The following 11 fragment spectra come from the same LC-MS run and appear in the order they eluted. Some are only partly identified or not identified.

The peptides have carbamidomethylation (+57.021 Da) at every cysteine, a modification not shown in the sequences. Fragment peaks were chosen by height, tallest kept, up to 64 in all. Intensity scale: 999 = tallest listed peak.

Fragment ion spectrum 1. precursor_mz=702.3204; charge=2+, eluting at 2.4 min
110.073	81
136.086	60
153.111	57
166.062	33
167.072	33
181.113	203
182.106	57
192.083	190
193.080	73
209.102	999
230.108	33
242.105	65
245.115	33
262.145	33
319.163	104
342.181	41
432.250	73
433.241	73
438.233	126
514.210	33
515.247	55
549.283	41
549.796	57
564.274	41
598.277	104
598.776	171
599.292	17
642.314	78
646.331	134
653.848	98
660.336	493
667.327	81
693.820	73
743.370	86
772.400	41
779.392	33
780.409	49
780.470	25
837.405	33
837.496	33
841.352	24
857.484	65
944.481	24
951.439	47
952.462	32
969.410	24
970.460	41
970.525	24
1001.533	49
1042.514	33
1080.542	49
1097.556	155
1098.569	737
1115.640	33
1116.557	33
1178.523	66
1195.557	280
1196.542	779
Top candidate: AHPGSLT(ph)PMLGDK
Assignment confidence: 85%
Formula: C57H95N16O21PS; Explained intensity: 41%; Bonds covered: 5 of 12; Order taken from the database: A1-H2, P3-T7, G11-K13
Peak assignments:
y3	319.163
y4	432.250
y6	660.336
y11	1195.557
y11^2	598.277
b2	209.102
b8	841.352
y2-17	245.115
y11-98	1097.556
y11-17	1178.523
y11-98^2	549.283
b7-98	646.331
b8-98	743.370
precursor-17^2	693.820
imm(H)	110.073

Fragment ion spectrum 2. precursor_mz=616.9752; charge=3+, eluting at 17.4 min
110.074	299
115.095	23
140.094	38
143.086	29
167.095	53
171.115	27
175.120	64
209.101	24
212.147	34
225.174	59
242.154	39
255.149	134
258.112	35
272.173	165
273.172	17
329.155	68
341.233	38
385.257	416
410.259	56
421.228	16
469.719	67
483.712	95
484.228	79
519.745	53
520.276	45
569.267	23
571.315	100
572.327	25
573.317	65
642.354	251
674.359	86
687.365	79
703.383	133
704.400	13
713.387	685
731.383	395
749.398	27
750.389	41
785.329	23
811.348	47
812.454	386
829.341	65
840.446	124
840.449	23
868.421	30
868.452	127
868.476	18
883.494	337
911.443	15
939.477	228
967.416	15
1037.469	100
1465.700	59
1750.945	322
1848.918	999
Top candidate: RLAS(ph)YTGHAVAAADIPR
Assignment confidence: 95%
Formula: C77H126N25O26P; Explained intensity: 75%; Bonds covered: 9 of 16; Order taken from the database: R1-A3, S4-H8, A13-D14
Peak assignments:
y1	175.120
y2	272.173
y3	385.257
y5	571.315
y6	642.354
y7	713.387
y8	812.454
y9	883.494
b3	341.233
b8^2	483.712
b9	1037.469
y2-17	255.149
b4-98	410.259
b5-98	573.317
b6-98	674.359
b7-98	731.383
b7-18	811.348
b8-98	868.452
b9-98	939.477
precursor	1848.918
internal HA	209.101
imm(H)	110.074

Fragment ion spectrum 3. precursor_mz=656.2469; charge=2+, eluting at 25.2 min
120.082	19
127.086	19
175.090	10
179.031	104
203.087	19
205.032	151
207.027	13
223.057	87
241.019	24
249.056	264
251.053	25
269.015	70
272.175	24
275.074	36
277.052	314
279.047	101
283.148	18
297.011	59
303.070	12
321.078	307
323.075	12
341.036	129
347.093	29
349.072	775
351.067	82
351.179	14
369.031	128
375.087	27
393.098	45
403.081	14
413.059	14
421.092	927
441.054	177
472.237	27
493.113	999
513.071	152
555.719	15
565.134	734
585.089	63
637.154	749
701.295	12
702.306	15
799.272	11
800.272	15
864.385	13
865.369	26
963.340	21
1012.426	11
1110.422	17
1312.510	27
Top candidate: AMFYNDMS(ph)PR
Assignment confidence: 90%
Formula: C53H79N14O19PS2; Explained intensity: 2%; Bonds covered: 3 of 9; Order taken from the database: A1-M2, F3-Y4, N5-S8, P9-R10
Peak assignments:
y2	272.175
y6	799.272
b2	203.087
y4-98	472.237
y6-98	701.295
a2	175.090
imm(F)	120.082

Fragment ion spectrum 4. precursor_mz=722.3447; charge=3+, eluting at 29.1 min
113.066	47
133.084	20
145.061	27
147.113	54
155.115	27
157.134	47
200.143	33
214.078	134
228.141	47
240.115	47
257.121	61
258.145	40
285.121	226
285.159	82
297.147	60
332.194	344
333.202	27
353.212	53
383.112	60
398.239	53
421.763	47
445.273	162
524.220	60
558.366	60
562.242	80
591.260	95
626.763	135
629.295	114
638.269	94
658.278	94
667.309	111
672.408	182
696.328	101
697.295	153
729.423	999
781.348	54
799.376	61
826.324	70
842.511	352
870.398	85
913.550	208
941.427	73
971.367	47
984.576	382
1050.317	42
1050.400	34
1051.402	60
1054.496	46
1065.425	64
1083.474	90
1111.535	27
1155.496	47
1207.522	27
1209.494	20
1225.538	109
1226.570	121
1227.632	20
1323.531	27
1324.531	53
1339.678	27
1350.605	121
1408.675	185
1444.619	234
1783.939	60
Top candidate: SGS(ph)APPSMEGSLAALGNLIGQK
Assignment confidence: 55%
Alternative assignments: SGSAPPS(ph)MEGSLAALGNLIGQK (confidence 25%); SGSAPPSMEGS(ph)LAALGNLIGQK (confidence 10%); S(ph)GSAPPSMEGSLAALGNLIGQK (confidence 10%)
Peak assignments, taking the likeliest candidate:
y1	147.113
y3	332.194
y4	445.273
y5	558.366
y6	672.408
y7	729.423
y8	842.511
y8^2	421.763
y9	913.550
y10	984.576
b2	145.061
b14	1323.531
y2-17	258.145
b3-98	214.078
b4-98	285.121
b8-98	697.295
b9-98	826.324
b12-98	1083.474
b14-98	1225.538
internal LGN	285.159
internal LGNL	398.239

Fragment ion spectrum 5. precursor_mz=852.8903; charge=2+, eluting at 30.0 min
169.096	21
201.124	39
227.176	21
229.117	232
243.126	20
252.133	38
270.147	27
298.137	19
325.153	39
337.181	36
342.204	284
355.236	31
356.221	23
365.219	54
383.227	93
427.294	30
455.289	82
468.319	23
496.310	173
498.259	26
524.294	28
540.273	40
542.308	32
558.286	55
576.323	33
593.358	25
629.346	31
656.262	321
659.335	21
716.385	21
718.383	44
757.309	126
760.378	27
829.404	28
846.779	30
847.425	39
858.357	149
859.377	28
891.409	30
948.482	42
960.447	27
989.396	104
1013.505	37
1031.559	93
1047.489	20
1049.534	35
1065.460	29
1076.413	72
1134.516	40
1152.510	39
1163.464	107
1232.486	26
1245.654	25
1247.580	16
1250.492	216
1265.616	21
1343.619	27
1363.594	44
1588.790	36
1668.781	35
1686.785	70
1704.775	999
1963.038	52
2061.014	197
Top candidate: VELLSSSMTTPTSS(ph)GK
Assignment confidence: 50%
Alternative assignments: VELLSSSMTTPTS(ph)SGK (confidence 35%); VELLSSSMTTPT(ph)SSGK (confidence 15%)
Peak assignments, taking the likeliest candidate:
y6	656.262
y7	757.309
y8	858.357
y9	989.396
y10	1076.413
y11	1163.464
y12	1250.492
y13	1363.594
b2	229.117
b3	342.204
b4	455.289
b5	542.308
b6	629.346
b7	716.385
b8	847.425
b9	948.482
b10	1049.534
y6-98	558.286
y7-98	659.335
y8-98	760.378
y9-98	891.409
y12-98	1152.510
y12-18	1232.486
y13-98	1265.616
b8-18	829.404
a2	201.124
precursor	1704.775
internal LL	227.176

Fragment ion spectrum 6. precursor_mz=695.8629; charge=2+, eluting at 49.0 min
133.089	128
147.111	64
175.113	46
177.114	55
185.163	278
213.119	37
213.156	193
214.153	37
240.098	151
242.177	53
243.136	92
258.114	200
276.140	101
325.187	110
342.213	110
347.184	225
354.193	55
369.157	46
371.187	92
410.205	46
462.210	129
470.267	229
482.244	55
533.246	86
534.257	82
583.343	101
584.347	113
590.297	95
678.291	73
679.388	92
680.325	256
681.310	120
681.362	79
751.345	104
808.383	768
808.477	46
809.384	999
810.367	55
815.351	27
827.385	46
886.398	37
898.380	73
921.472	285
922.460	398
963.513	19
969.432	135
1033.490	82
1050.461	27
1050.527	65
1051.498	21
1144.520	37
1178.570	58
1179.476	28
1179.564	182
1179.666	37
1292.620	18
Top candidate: VLEQLGAFADAEK
Assignment confidence: 99%
Formula: C62H99N15O21; Explained intensity: 32%; Bonds covered: 6 of 12; Order taken from the database: V1-L2, E3-Q4, G6-A7, A9-E12
Peak assignments:
y1	147.111
y5	533.246
y6	680.325
y8	808.383
y9	921.472
y11	1178.570
b2	213.156
b4	470.267
b5	583.343
a2	185.163

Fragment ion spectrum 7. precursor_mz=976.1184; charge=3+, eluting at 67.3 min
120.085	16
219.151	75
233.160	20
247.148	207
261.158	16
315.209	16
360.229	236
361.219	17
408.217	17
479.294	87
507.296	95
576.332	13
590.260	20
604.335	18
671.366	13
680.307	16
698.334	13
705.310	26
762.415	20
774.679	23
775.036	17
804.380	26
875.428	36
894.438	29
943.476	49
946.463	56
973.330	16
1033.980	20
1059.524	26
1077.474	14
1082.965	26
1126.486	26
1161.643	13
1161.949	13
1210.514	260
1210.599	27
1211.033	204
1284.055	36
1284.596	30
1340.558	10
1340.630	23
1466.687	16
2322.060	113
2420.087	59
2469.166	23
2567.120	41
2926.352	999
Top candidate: VFLFPASGADQAASGS(ph)GSHLAAVDETGQR
Assignment confidence: 50%
Alternative assignments: VFLFPASGADQAAS(ph)GSGSHLAAVDETGQR (confidence 25%); VFLFPASGADQAASGSGS(ph)HLAAVDETGQR (confidence 15%)
Peak assignments, taking the likeliest candidate:
y6	705.310
y7	804.380
y8	875.428
y9	946.463
y10	1059.524
y13	1340.630
y22^2	1082.965
y23^2	1126.486
y25	2420.087
y25^2	1210.514
b2	247.148
b3	360.229
b4	507.296
b7	762.415
b26	2567.120
b26^2	1284.055
y15-98	1466.687
y22-98^2	1033.980
y23-98^2	1077.474
y25-98	2322.060
b26-98	2469.166
a2	219.151
precursor-98^3	943.476
internal FL	261.158

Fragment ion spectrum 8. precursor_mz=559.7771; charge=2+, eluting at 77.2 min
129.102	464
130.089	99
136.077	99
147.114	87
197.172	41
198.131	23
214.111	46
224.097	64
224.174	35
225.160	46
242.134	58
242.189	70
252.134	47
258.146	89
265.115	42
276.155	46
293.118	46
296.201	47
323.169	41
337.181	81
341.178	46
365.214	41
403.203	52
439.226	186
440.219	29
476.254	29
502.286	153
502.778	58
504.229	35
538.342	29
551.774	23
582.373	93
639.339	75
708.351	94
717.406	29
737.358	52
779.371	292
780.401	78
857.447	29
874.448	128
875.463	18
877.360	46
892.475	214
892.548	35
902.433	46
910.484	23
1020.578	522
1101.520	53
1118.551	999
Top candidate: KLAS(ph)TVYEK
Assignment confidence: 98%
Formula: C47H80N11O18P; Explained intensity: 55%; Bonds covered: 5 of 8; Order taken from the database: K1-L2, A3-S4, T5-V6
Peak assignments:
y1	147.114
y2	276.155
y3	439.226
y5	639.339
y7	877.360
b2	242.189
y1-18	129.102
y1-17	130.089
y2-18	258.146
y6-98	708.351
y8-98	892.475
b2-18	224.174
b2-17	225.160
b3-17	296.201
b6-98	582.373
precursor	1118.551
imm(Y)	136.077

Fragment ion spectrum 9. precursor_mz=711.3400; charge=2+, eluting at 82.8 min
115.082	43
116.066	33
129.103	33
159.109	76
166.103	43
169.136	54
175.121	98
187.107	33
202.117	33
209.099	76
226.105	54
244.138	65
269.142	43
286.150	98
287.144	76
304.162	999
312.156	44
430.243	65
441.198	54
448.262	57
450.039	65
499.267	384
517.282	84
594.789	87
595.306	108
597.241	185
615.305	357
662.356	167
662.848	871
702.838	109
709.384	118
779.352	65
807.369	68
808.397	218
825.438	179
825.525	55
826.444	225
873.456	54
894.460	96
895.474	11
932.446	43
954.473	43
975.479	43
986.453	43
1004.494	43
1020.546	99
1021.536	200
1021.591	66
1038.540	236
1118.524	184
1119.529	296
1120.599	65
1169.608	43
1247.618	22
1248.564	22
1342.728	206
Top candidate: SVSRS(ph)PLPVDER
Assignment confidence: 99%
Formula: C56H97N18O23P; Explained intensity: 45%; Bonds covered: 6 of 11; Order taken from the database: S1-V2, S3-R4, P6-L7, P8-D10
Peak assignments:
y1	175.121
y2	304.162
y5	615.305
y7	825.438
b2	187.107
b4	430.243
b5	597.241
b7	807.369
b10	1118.524
y2-18	286.150
y8-98	894.460
b5-98	499.267
b9-17	986.453
b10-98	1020.546
precursor-98^2	662.356
precursor-17^2	702.838
internal PVD	312.156
internal PVDE	441.198

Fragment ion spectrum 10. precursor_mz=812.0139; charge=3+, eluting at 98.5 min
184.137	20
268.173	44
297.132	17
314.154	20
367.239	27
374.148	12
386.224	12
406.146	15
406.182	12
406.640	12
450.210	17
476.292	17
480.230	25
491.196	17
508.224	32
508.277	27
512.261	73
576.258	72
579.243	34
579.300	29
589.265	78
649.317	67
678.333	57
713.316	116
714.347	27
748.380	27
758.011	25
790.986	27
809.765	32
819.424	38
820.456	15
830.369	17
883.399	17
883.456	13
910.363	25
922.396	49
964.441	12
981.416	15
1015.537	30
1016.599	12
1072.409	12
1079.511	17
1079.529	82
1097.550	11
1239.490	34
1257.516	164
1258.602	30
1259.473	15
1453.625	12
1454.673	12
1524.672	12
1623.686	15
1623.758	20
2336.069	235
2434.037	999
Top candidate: GQQGHAVDEYGDPVAVHGS(ph)M(ox)GAR
Assignment confidence: 90%
Formula: C97H149N32O38PS; Explained intensity: 64%; Bonds covered: 8 of 22; Order taken from the database: G1-H5, A6-V7, D8-E9, Y10-D12, P13-V14, H17-S19, M20-R23
Peak assignments:
y4	450.210
y7^2	406.146
y8	910.363
y9	981.416
y9^2	491.196
y11^2	589.265
b5	508.224
b7	678.333
b9	922.396
b12	1257.516
b14	1453.625
b15	1524.672
b16	1623.758
y6-98	576.258
y7-98	713.316
y7-64^2	374.148
y11-98	1079.529
y15-18	1623.686
b12-18	1239.490
a5	480.230
precursor	2434.037

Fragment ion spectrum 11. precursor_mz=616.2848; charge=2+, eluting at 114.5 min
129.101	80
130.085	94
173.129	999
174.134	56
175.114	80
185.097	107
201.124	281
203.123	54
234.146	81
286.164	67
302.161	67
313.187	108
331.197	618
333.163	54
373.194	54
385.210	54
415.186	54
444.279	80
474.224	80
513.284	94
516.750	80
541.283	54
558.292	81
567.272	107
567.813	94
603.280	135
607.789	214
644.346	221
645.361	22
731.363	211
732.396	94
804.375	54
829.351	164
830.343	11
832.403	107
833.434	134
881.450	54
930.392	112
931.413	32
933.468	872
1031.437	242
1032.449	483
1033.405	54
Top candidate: TVTTSMS(ph)LPSK
Assignment confidence: 80%
Alternative assignments: TVTTS(ph)MSLPSK (confidence 15%)
Peak assignments, taking the likeliest candidate:
y2	234.146
y3	331.197
y4	444.279
y7	829.351
y7^2	415.186
y8	930.392
y9	1031.437
b2	201.124
y1-18	129.101
y1-17	130.085
y3-18	313.187
y6-98	644.346
y7-98	731.363
y9-98	933.468
b4-18	385.210
b6-18	603.280
a2	173.129
a2 isotope	174.134

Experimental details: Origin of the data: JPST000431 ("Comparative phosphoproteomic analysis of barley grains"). The proteins were cleaved with trypsin. Measured on TripleTOF 5600.